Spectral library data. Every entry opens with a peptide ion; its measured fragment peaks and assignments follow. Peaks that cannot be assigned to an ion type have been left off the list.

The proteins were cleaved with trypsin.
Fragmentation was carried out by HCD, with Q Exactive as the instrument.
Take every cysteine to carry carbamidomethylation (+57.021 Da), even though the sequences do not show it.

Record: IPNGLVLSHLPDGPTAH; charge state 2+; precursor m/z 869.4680
```
#1 [110.072, 351] imm. H
#2 [156.077, 932] y1
#3 [183.150, 73] a2
#4 [211.144, 178] b2
#5 [212.103, 77] internal-PN
#6 [227.113, 105] y2
#7 [354.214, 76] a4
#8 [382.211, 372] b4
#9 [467.297, 191] a5
#10 [481.278, 193] internal-PNGLV
#11 [482.236, 714] y5
#12 [495.293, 194] b5
#13 [594.364, 372] b6
#14 [694.314, 999] y7
#15 [747.908, 80] b15-NH3++
#16 [764.398, 170] y15++
#17 [804.410, 76] y16-NH3++
#18 [807.397, 255] y8
#19 [812.928, 712] y16++
#20 [860.456, 89] precursor-H2O++
#21 [860.954, 200] precursor-NH3++
#22 [931.538, 334] b9
#23 [944.464, 303] y9
#24 [1031.489, 440] y10
#25 [1044.609, 629] b10
#26 [1144.571, 417] y11
#27 [1243.643, 305] y12
#28 [1256.692, 231] b12
#29 [1527.782, 95] y15
#30 [1582.844, 107] b16
```
Assignment confidence: 99%